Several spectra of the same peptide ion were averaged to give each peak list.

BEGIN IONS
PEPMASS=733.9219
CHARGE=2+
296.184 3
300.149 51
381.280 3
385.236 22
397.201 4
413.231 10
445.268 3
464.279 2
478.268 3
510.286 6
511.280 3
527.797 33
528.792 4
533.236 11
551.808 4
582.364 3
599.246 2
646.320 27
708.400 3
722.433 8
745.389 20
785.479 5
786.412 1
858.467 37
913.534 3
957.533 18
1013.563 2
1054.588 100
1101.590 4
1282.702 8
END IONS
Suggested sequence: LADLPVLVLWGDR, 99%
Molecular formula: C69H111N17O18
Theoretical neutral mass: 1465.8293 Da
Matched intensity: 88%
Ion assignments:
mz,ion
300.149,b3
385.236,a4
397.201,int(ADLP)
413.231,b4
510.286,b5
527.797,y9^2+
533.236,y4
646.320,y5
722.433,b7
745.389,y6
858.467,y7
957.533,y8
1054.588,y9
1282.702,y11

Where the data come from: Organism: Zea mays. Fragmentation used: CID.